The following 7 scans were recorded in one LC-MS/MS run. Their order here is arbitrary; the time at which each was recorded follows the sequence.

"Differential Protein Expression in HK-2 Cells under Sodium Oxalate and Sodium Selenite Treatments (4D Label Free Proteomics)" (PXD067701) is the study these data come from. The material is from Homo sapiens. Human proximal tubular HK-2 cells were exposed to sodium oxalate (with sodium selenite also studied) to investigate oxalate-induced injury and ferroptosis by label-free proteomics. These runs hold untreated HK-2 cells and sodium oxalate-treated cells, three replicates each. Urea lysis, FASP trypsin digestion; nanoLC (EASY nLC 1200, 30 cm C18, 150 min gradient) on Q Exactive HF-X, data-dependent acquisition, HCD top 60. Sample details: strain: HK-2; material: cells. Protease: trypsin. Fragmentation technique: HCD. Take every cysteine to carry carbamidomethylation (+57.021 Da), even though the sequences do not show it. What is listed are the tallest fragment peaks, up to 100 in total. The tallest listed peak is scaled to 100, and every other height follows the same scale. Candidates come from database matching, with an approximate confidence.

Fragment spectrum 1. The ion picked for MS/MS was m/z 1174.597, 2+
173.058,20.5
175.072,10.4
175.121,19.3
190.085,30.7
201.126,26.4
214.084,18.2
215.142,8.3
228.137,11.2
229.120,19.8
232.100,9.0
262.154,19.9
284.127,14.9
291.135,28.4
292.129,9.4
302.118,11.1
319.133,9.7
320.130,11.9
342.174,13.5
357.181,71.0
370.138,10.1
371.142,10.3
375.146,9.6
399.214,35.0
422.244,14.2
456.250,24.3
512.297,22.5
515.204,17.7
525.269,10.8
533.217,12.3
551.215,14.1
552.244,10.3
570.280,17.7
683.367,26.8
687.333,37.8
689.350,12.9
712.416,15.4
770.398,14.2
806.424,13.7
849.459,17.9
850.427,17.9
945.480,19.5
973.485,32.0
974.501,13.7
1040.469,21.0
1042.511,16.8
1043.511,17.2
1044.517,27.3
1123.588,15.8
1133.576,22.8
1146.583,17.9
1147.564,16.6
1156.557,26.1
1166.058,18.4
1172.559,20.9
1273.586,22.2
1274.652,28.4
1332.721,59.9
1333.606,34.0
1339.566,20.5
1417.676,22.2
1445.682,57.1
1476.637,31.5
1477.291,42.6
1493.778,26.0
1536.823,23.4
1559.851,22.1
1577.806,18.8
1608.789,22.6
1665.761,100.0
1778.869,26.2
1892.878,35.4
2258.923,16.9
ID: DIQVNLGYLCQACTSLLHSR
Confidence: near certain
Matched peaks:
175.121,y1
201.126,a2
229.120,b2
262.154,y2
357.181,b3
399.214,y3
456.250,b4
512.297,y4
570.280,b5
683.367,b6
712.416,y6
973.485,y8
1044.517,y9
1166.058,p-NH3^2+
1445.682,y12
1608.789,y13
1665.761,y14
1778.869,y15
1892.878,y16
RT (min): 114.1

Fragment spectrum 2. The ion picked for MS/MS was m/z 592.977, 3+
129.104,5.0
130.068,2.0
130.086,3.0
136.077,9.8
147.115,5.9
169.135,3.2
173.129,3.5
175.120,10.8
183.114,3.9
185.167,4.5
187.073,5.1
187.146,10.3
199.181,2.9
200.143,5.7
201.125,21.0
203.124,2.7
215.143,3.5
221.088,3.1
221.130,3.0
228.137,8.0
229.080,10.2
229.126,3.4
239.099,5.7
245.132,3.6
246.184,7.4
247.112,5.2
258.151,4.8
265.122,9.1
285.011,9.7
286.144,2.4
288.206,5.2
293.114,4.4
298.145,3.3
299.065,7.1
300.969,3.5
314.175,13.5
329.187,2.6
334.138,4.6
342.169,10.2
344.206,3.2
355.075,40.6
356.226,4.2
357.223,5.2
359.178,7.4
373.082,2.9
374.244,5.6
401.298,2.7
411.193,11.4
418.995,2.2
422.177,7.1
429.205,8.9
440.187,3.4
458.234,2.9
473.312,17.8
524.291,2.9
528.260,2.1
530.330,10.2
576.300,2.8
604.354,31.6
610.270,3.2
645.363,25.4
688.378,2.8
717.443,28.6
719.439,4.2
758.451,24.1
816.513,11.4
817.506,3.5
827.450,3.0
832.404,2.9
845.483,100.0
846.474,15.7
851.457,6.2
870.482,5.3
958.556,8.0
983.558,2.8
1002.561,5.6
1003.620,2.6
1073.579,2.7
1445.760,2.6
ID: EYFSTFGEVLMVQVK
Confidence: near certain
Matched peaks:
129.104,y1-H2O
130.086,y1-NH3
136.077,immonium Y
147.115,y1
246.184,y2
265.122,a2
286.144,internal-GEV
293.114,b2
344.206,internal-VLM
357.223,y3-NH3
359.178,internal-MVQ
374.244,y3
422.177,b3-H2O
440.187,b3
473.312,y4
604.354,y5
717.443,y6
816.513,y7
1002.561,y9
RT (min): 129.6

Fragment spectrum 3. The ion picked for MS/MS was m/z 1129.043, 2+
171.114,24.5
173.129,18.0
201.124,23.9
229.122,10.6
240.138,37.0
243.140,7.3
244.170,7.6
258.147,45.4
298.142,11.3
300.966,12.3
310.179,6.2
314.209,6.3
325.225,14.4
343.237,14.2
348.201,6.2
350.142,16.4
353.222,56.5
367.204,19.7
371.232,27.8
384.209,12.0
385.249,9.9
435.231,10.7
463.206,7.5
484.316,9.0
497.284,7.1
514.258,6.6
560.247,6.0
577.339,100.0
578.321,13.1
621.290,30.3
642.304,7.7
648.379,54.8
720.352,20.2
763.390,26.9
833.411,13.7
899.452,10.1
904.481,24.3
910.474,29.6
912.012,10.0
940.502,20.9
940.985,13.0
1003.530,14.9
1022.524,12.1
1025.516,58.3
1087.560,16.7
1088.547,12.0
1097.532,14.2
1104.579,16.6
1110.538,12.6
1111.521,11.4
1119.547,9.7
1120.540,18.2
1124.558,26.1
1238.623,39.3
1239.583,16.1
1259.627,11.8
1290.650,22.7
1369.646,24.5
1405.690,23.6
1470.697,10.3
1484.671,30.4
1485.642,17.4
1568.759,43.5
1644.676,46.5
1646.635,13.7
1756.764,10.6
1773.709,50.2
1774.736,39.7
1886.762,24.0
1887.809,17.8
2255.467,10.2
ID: AVSIIECDMNVDFDAPLGYK
Confidence: near certain
Matched peaks:
171.114,b2
173.129,internal-SI-CO
201.124,internal-SI
240.138,b3-H2O
258.147,b3
310.179,y2
314.209,internal-SII
343.237,a4
353.222,b4-H2O
367.204,y3
371.232,b4
484.316,b5
577.339,y5
648.379,y6
763.390,y7
910.474,y8
1025.516,y9
1120.540,p-NH3^2+
1124.558,y10
1238.623,y11
1369.646,y12
1484.671,y13
1644.676,y14
1756.764,y15-NH3
RT (min): 115.4

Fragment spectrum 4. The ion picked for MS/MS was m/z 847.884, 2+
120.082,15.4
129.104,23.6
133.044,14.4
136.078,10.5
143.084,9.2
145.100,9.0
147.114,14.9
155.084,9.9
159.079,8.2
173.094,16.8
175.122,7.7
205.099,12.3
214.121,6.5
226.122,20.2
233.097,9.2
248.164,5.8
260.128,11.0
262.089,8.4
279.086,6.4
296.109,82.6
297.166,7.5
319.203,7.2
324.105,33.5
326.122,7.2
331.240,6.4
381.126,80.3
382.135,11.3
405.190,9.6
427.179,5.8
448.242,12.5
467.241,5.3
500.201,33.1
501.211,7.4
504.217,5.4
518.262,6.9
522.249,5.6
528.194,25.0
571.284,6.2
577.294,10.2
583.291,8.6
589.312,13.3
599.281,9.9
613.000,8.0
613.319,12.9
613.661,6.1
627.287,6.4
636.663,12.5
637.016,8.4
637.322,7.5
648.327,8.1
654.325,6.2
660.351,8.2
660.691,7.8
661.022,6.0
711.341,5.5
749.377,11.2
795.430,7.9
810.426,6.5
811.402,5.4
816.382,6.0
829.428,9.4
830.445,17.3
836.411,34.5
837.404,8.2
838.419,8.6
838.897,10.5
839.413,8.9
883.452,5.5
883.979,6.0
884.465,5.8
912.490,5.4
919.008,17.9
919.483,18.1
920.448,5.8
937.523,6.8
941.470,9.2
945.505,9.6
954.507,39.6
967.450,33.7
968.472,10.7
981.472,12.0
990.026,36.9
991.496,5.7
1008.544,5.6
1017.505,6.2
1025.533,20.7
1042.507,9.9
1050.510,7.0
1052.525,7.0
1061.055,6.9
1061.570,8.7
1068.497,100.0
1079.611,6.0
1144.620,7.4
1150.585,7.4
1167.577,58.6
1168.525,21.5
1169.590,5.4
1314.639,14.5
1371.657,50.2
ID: CYGFVTMSTAEEATK
Confidence: near certain
Matched peaks:
120.082,immonium F
129.104,y1-H2O
133.044,a1
136.078,immonium Y
145.100,internal-TA-CO
147.114,y1
155.084,internal-TA-H2O
173.094,internal-TA
205.099,internal-GF
233.097,internal-TM
248.164,y2
260.128,internal-STA
296.109,a2
319.203,y3
324.105,b2
381.126,b3
448.242,y4
500.201,a4
528.194,b4
577.294,y5
648.327,y6
749.377,y7
836.411,y8
967.450,y9
1068.497,y10
1167.577,y11
1314.639,y12
1371.657,y13
RT (min): 44.4

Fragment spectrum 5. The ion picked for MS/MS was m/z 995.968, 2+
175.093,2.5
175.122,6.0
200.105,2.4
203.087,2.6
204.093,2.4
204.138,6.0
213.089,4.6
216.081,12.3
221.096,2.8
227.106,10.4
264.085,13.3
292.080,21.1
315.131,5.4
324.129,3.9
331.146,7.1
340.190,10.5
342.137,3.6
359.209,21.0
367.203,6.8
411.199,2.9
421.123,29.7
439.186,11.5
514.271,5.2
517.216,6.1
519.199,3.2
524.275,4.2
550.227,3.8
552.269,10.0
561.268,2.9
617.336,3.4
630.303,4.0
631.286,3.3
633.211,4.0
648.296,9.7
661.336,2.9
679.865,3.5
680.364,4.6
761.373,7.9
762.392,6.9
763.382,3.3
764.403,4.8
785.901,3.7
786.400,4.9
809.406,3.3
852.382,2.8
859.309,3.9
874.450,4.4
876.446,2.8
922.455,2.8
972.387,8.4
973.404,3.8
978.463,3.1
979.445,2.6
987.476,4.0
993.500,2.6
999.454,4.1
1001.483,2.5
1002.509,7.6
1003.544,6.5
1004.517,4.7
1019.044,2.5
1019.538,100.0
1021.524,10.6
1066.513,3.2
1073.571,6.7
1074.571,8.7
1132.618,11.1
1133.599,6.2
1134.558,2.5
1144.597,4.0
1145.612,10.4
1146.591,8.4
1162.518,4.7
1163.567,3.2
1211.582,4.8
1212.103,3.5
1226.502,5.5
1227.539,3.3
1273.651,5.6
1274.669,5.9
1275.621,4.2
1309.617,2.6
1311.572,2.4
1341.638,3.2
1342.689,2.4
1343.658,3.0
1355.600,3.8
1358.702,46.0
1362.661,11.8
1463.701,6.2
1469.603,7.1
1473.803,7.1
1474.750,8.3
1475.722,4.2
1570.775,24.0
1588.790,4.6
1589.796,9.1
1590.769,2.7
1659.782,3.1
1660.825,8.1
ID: CMEPDPEIPSAFNSLQR
Confidence: near certain
Matched peaks:
175.122,y1
264.085,a2
292.080,b2
340.190,internal-PEI
421.123,b3
439.186,internal-EPDP
524.275,internal-PEIPS
552.269,internal-PDPEI
617.336,y5
633.211,b5
679.865,y12^2+
680.364,y12^2+ isotope
764.403,y6
785.901,y14^2+
786.400,y14^2+ isotope
859.309,b7
972.387,b8
1002.509,y9-NH3
1019.538,y9
1132.618,y10
1358.702,y12
1570.775,y14
Looks chimeric with: AMQADISQAAQILSSDPSR (2+, m/z 995.01): b2 203.087, b3 331.146, y3 359.209, y5 561.268, y6 648.296, y10 1073.571, y11 1144.597
RT (min): 74.9

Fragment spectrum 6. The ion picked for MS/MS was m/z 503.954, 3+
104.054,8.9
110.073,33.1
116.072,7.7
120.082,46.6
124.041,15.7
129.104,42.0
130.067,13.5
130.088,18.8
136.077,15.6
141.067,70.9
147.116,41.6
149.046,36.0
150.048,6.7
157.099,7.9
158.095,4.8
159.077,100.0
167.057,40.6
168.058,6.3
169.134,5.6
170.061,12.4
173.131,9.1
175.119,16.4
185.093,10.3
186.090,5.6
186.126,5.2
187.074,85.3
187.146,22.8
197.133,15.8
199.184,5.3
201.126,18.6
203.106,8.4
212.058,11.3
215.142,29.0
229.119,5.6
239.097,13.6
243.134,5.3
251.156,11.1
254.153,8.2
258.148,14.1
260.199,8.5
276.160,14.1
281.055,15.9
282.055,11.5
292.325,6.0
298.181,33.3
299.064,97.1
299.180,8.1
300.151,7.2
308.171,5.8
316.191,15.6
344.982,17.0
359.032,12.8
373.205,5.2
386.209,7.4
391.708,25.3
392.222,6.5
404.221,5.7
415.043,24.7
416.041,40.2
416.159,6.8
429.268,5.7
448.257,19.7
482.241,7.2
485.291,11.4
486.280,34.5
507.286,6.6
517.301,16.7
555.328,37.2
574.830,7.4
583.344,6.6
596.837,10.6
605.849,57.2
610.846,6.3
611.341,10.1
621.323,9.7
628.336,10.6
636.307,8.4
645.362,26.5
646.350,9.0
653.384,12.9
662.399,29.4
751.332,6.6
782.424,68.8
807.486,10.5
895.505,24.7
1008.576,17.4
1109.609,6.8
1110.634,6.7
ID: GELTTLIHQLQEK
Confidence: near certain
Matched peaks:
110.073,immonium H
129.104,y1-H2O
130.067,y2-NH3^2+
130.088,y1-NH3
147.116,y1
159.077,a2
187.074,b2
258.148,y2-H2O
276.160,y2
298.181,internal-LTT-H2O
300.151,b3
316.191,internal-LTT
386.209,y3-H2O
391.708,y6^2+
404.221,y3
448.257,y7^2+
517.301,y4
555.328,y9^2+
596.837,y10-H2O^2+
605.849,y10^2+
628.336,y5-NH3
645.362,y5
653.384,y11-H2O^2+
662.399,y11^2+
782.424,y6
895.505,y7
1008.576,y8
RT (min): 67.2

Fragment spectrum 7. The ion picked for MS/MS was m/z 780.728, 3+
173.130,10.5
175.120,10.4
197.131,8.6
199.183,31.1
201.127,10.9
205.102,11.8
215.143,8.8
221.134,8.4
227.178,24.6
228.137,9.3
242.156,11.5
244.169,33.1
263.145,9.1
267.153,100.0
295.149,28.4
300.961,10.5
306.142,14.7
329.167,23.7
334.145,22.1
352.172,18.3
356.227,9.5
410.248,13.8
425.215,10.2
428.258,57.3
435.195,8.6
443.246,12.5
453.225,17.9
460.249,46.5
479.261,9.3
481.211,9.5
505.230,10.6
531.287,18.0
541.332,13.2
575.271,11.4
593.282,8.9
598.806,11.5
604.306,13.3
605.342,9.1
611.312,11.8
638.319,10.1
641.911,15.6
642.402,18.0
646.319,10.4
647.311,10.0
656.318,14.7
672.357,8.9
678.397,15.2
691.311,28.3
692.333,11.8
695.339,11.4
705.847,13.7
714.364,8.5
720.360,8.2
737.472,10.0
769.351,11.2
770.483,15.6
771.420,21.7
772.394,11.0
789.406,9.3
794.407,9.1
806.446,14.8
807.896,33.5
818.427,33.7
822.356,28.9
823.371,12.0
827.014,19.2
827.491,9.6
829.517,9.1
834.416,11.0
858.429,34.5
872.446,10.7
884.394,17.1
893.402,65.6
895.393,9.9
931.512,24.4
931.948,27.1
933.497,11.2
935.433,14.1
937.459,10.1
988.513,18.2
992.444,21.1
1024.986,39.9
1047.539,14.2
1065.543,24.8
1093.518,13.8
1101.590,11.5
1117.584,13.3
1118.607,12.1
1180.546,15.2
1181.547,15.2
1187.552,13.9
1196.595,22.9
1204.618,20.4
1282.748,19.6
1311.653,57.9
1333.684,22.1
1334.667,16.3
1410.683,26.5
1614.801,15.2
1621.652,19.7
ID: AAWYTAGIVGGLSTVAMCAPSEK
Confidence: near certain
Matched peaks:
329.167,b3
460.249,y4
531.287,y5
575.271,b5-H2O
593.282,b5
638.319,y12-H2O^2+
646.319,b6-H2O
647.311,y12^2+
691.311,y6
695.339,y14-H2O^2+
822.356,y7
834.416,b8
893.402,y8
933.497,b9
992.444,y9
1047.539,b11
1093.518,y10
1180.546,y11
1181.547,y11 isotope
RT (min): 122.6